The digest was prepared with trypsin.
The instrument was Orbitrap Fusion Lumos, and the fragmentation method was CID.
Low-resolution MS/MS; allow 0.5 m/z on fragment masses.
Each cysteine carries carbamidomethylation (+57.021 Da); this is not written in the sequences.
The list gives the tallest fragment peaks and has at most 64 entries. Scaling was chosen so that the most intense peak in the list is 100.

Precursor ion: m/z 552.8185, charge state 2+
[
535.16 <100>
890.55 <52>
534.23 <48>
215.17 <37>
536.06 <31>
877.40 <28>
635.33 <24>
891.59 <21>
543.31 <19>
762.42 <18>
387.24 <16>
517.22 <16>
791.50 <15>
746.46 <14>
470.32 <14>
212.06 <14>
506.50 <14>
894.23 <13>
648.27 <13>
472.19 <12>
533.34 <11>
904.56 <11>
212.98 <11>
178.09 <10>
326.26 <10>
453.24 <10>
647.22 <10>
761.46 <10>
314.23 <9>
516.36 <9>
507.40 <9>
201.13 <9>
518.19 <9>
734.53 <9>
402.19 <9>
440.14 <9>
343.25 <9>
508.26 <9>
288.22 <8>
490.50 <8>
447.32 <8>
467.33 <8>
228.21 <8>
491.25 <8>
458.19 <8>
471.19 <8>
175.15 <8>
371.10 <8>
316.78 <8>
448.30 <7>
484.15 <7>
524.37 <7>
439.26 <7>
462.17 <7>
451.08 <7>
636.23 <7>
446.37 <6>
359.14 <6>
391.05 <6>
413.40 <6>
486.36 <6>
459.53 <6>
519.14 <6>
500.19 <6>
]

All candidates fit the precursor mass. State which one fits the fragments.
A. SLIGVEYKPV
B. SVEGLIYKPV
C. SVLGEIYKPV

Which one? A, SLIGVEYKPV.

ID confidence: confident, 99%
Interpreted peaks: [(201.13, "b2"), (215.17, "y2"), (314.23, "b3"), (326.26, "y3-17"), (343.25, "y3"), (470.32, "b5"), (635.33, "y5"), (636.23, "y5 iso1"), (734.53, "y6"), (762.42, "b7"), (791.50, "y7"), (890.55, "b8"), (891.59, "b8 iso1"), (904.56, "y8")]